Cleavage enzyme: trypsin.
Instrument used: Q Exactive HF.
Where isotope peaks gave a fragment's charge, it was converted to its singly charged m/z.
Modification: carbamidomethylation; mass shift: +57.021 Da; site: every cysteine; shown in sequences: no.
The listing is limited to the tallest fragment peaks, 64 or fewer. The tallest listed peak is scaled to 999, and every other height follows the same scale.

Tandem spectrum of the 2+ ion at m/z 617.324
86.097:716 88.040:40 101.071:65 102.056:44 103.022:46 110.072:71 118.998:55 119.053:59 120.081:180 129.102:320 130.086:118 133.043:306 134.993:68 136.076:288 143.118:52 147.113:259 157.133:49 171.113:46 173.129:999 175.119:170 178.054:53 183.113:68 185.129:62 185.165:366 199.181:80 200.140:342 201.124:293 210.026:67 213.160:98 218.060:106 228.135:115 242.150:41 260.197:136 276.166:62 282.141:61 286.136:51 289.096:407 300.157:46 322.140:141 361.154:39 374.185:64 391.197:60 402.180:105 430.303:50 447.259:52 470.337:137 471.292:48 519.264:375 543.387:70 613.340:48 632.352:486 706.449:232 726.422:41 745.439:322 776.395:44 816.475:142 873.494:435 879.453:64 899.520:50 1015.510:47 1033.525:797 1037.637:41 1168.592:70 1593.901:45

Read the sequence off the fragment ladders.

Precursor m/z = 617.324, charge = 2+, neutral mass = 1232.633 Da.

y fragments, read from the C-terminus, starting with one water and one proton (19.018):
y1 175.119: +156.101 = R
y2 276.166: +101.047 = T
y4 519.264: +243.098 = perhaps D + Q, or E + N, or G + W (order unknown)
y5 632.352: +113.088 = L/I
y6 745.439: +113.087 = L/I
y7 816.475: +71.036 = A
y8 873.494: +57.019 = G
y9 1033.525: +160.031 = C(+57.02)
Taking the last y ion from MH+ leaves 200.12 = perhaps L/I + S, or T + V (order unknown)

b-ion series, N-terminus onward, starting at 1.007 (a proton):
b2 201.124: +200.117 = perhaps L/I + S, or T + V (order unknown)
b3 361.154: +160.030 = C(+57.02)

Partial sequence: {200.117}CGALL{243.098}TR. L = Leu or Ile.

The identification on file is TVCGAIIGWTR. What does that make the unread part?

200.117 = TV (calculated 200.116)
243.098 = GW (calculated 243.101)
Peptide mass: 1232.634 Da (calculated).

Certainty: very high, 99%
Annotated peaks: [(175.119, "y1"), (276.166, "y2"), (519.264, "y4"), (632.352, "y5"), (745.439, "y6"), (816.475, "y7"), (873.494, "y8"), (1033.525, "y9"), (201.124, "b2"), (361.154, "b3"), (1015.510, "y9-18"), (183.113, "b2-18"), (173.129, "a2"), (143.118, "internal-IG-28"), (157.133, "internal-AI-28"), (171.113, "internal-IG"), (185.129, "internal-AI"), (218.060, "internal-CG"), (242.150, "internal-GAI"), (289.096, "internal-CGA"), (402.180, "internal-CGAI"), (86.097, "Imm-L/I"), (133.043, "Imm-C(cam)")]